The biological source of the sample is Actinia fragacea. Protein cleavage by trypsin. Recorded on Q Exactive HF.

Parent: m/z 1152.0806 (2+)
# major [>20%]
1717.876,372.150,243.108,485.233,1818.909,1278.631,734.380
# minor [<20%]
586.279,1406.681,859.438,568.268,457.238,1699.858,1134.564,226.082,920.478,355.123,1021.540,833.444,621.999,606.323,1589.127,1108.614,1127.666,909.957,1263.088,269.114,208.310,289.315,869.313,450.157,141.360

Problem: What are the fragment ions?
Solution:
- 606.323: y5
- 734.380: y6 +Q
- 833.444: y7 +V
- 920.478: y8 +S
- 1021.540: y9 +T
- 1278.631: y11 +EQ
- 1406.681: y12 +Q
- 1717.876: y15 +PTL
- 859.438: y15++
- 1818.909: y16 +T
- 909.957: y16++
- 243.108: b2 +NQ
- 372.150: b3 +E
- 485.233: b4 +L
- 586.279: b5 +T
- 1699.858: y15-H2O
- 226.082: b2-NH3
- 355.123: b3-NH3
- 568.268: b5-H2O
- 457.238: a4

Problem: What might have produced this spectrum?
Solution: NQELTPTLQEQTSVQNLMTK (prob. 99%)

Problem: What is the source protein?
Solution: Interleukin enhancer-binding factor 2 homolog (LOC116308318, A0A6P8J4K0, Actinia tenebrosa), residues 63 to 82.

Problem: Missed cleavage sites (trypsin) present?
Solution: None were missed.

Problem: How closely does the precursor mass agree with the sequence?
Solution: That is an error of -0.4 ppm, since the calculated m/z is 1152.0810.

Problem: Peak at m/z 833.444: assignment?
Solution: The annotation at m/z 833.444 is y7, which stands for the last 7 residues (VQNLMTK), charge 1+.